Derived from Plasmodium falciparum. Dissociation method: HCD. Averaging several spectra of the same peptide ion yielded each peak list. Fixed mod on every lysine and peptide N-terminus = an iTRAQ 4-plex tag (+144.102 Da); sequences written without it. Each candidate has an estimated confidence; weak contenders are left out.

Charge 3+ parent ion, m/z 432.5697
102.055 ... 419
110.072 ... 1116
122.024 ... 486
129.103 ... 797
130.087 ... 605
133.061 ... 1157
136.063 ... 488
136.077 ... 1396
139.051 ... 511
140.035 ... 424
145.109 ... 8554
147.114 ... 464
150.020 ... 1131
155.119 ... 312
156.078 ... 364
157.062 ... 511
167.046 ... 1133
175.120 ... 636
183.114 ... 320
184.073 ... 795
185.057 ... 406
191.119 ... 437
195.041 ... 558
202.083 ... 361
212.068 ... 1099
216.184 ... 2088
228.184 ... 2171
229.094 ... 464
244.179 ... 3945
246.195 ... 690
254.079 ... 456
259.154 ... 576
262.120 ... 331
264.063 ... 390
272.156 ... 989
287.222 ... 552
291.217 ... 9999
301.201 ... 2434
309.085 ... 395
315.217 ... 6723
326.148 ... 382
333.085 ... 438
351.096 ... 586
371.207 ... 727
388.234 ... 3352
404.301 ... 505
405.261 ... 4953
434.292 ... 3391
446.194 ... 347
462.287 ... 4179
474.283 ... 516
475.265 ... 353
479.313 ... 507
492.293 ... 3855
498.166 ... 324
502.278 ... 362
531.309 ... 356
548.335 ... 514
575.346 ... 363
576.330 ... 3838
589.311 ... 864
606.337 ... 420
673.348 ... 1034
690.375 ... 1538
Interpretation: VAFNNNSNK (0.99)
Modified residues: only the fixed ones
Formula: C50[13C]6H90N16[15N]2O17
Theoretical neutral mass: 1294.6873 Da
Bond coverage: 8 of 8
Annotated peaks:
mz,ion
291.217,y1
405.261,y2
492.293,y3
606.337,y4
244.179,b1
315.217,b2
462.287,b3
576.330,b4
690.375,b5
388.234,y2-NH3
474.283,y3-H2O
475.265,y3-NH3
589.311,y4-NH3
673.348,b5-NH3
216.184,a1
287.222,a2
434.292,a3
548.335,a4
184.073,int(NS-H2O)
202.083,int(NS)
229.094,int(NN)
262.120,int(FN)
145.109,cleaved tag